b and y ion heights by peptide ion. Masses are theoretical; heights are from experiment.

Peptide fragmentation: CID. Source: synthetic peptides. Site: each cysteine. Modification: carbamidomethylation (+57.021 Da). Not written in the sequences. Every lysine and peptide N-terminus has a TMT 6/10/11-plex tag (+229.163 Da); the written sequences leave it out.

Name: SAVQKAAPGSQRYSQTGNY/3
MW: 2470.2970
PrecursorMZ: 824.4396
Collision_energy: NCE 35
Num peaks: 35
317.202 5 b1
388.239 8 b2
487.308 36 b3
522.334 62 b6(2+)
557.853 100 b7(2+)
558.757 14 y9(2+)
582.252 2 y5
606.379 2 b8(2+)
615.366 8 b4
630.784 9 y11(2+)
634.890 5 b9(2+)
669.284 2 y6
678.406 6 b10(2+)
679.310 5 y12(2+)
714.829 3 y13(2+)
742.435 6 b11(2+)
750.347 5 y14(2+)
902.018 5 b13(2+)
928.976 5 y15(2+)
945.534 6 b14(2+)
972.624 3 b5
988.448 3 y8
993.006 6 y16(2+)
1009.563 12 b15(2+)
1042.540 6 y17(2+)
1043.661 8 b6
1060.087 6 b16(2+)
1078.058 14 y18(2+)
1088.597 6 b17(2+)
1114.698 11 b7
1116.507 2 y9
1260.560 3 y11
1357.613 42 y12
1428.650 6 y13
1499.687 3 y14

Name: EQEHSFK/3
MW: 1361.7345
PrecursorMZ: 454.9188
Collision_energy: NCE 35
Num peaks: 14
359.213 7 b1
374.221 12 y4(2+)
376.276 29 y1
377.190 100 b4(2+)
420.706 38 b5(2+)
438.742 6 y5(2+)
487.271 8 b2
494.240 11 b6(2+)
502.772 1 y6(2+)
523.344 52 y2
610.376 71 y3
616.314 46 b3
747.435 1 y4
753.373 5 b4

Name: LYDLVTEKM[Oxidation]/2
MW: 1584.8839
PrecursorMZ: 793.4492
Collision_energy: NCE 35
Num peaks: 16
343.254 14 b1
506.318 10 b2
523.311 10 y2
621.345 100 b3
622.326 4 y8(2+)
652.354 6 y3
710.926 73 b8(2+)
734.429 19 b4
753.401 18 y4
833.497 27 b5
852.470 10 y5
934.545 8 b6
965.554 50 y6
1063.587 18 b7
1080.581 11 y7
1243.644 13 y8

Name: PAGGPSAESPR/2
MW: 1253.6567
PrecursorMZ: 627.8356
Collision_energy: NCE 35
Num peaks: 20
272.172 9 y2
323.661 4 y6(2+)
359.204 54 y3
398.260 19 b2
400.698 1 y8(2+)
455.282 15 b3
488.246 4 y4
512.303 19 b4
559.283 4 y5
609.356 25 b5
646.315 2 y6
696.388 12 b6
743.368 15 y7
767.425 20 b7
800.390 16 y8
857.411 34 y9
896.468 100 b8
928.448 15 y10
983.500 42 b9
1080.552 11 b10

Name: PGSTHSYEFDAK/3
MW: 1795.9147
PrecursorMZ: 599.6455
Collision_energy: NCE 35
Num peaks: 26
327.223 2 b1
355.195 15 b5(2+)
376.276 39 y1
384.244 1 b2
398.711 22 b6(2+)
419.729 2 y5(2+)
447.313 76 y2
471.276 29 b3
480.243 48 b7(2+)
501.261 5 y6(2+)
544.777 85 y7(2+)
562.340 77 y3
572.324 14 b4
613.306 4 y8(2+)
618.298 53 b9(2+)
663.830 3 y9(2+)
675.812 91 b10(2+)
707.346 2 y10(2+)
709.408 100 y4
711.330 47 b11(2+)
735.857 2 y11(2+)
796.415 8 b6
838.451 38 y5
959.478 2 b7
1001.514 12 y6
1088.546 8 y7

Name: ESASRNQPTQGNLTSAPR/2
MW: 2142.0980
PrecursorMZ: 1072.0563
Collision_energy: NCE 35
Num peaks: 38
343.209 1 y3
359.213 2 b1
430.241 2 y4
446.245 1 b2
517.282 3 b3
531.289 3 y5
604.314 5 b4
644.373 4 y6
750.374 5 b12(2+)
758.416 2 y7
760.415 5 b5
770.403 3 y14(2+)
806.916 7 b13(2+)
813.919 4 y15(2+)
815.437 6 y8
849.438 9 y16(2+)
857.440 10 b14(2+)
874.458 10 b6
892.954 100 y17(2+)
900.956 15 b15(2+)
936.474 19 b16(2+)
943.496 3 y9
985.000 11 b17(2+)
1002.517 11 b7
1044.543 5 y10
1141.596 19 y11
1200.617 3 b9
1269.655 11 y12
1328.676 3 b10
1383.698 11 y13
1385.697 3 b11
1499.740 3 b12
1612.824 3 b13
1697.868 1 y16
1784.900 1 y17
1800.904 4 b15
1871.941 10 b16
1968.994 6 b17

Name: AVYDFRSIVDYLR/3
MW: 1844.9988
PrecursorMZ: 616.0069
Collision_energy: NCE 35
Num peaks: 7
451.266 8 y3
584.827 100 y9(2+)
678.366 42 b4
698.377 12 b10(2+)
779.909 2 b11(2+)
836.451 2 b12(2+)
865.478 1 y7

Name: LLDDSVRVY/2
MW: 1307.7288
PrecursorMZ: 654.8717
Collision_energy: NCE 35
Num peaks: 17
281.150 2 y2
343.254 20 b1
427.206 3 y7(2+)
437.251 4 y3
456.338 11 b2
483.748 2 y8(2+)
514.801 85 b7(2+)
536.319 7 y4
564.335 78 b8(2+)
571.365 73 b3
623.351 100 y5
686.392 81 b4
738.378 63 y6
773.424 10 b5
853.405 14 y7
872.493 10 b6
966.489 17 y8

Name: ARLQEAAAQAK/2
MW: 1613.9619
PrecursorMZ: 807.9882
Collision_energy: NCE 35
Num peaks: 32
301.207 11 b1
359.226 3 y5(2+)
376.276 73 y1
394.745 5 y6(2+)
414.250 11 b5(2+)
447.313 67 y2
449.769 8 b6(2+)
457.308 13 b2
459.266 3 y7(2+)
485.288 3 b7(2+)
520.806 5 b8(2+)
523.296 4 y8(2+)
570.393 17 b3
575.371 20 y3
579.838 3 y9(2+)
584.835 19 b9(2+)
620.354 5 b10(2+)
646.409 57 y4
657.888 16 y10(2+)
698.451 20 b4
717.446 37 y5
788.483 95 y6
827.494 100 b5
898.531 15 b6
917.525 27 y7
969.568 40 b7
1040.605 37 b8
1045.584 32 y8
1158.668 32 y9
1168.664 49 b9
1239.701 73 b10
1314.769 4 y10

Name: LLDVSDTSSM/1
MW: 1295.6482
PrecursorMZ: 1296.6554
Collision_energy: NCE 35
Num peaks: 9
456.338 10 b2
571.365 68 b3
670.434 28 b4
757.466 14 b5
872.493 100 b6
954.408 3 y9
973.540 28 b7
1060.572 26 b8
1147.604 25 b9

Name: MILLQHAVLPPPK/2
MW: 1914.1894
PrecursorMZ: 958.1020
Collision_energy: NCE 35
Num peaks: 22
376.276 7 y1
473.328 16 y2
474.295 6 b2
568.347 1 b8(2+)
570.381 16 y3
587.379 5 b3
667.434 100 y4
700.463 6 b4
778.000 1 y12(2+)
780.518 12 y5
828.521 14 b5
879.586 4 y6
965.580 6 b6
1036.617 13 b7
1087.682 6 y8
1135.686 24 b8
1215.741 1 y9
1248.770 76 b9
1328.825 2 y10
1345.823 2 b10
1441.909 1 y11
1539.928 1 b12

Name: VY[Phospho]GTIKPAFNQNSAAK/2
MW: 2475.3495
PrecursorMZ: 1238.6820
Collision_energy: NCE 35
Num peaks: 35
376.276 6 y1
447.313 4 y2
518.350 3 y3
572.268 3 b2
605.382 6 y4
629.290 2 b3
719.425 4 y5
730.337 1 b4
815.444 5 b10(2+)
817.475 8 y11(2+)
843.422 6 b5
847.484 3 y6
874.017 3 y12(2+)
879.473 5 b11(2+)
924.541 3 y13(2+)
936.495 32 b12(2+)
953.052 7 y14(2+)
961.526 15 y7
1015.529 3 b14(2+)
1051.048 8 b15(2+)
1074.566 10 y15(2+)
1108.595 13 y8
1179.632 11 y9
1200.679 83 b6
1276.685 100 y10
1297.732 2 b7
1368.769 5 b8
1515.838 6 b9
1629.881 8 b10
1633.943 21 y11
1747.027 3 y12
1757.939 5 b11
1848.074 2 y13
1871.982 2 b12
1905.096 4 y14

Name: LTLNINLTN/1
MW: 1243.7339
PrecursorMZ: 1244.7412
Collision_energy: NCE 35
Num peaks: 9
444.302 7 b2
557.386 13 b3
671.429 47 b4
784.513 50 b5
801.446 3 y7
898.556 56 b6
902.494 1 y8
1011.640 92 b7
1112.688 100 b8

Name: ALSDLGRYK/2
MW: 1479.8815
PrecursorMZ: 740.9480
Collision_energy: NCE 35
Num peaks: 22
301.207 13 b1
376.276 12 y1
414.291 12 b2
433.276 43 y5(2+)
471.782 4 b7(2+)
490.790 4 y6(2+)
501.323 6 b3
534.306 2 y7(2+)
539.339 14 y2
553.314 3 b8(2+)
590.848 4 y8(2+)
616.350 100 b4
695.440 1 y3
729.434 4 b5
752.462 5 y4
786.456 2 b6
865.546 90 y5
942.557 8 b7
980.573 5 y6
1067.605 10 y7
1105.620 5 b8
1180.689 11 y8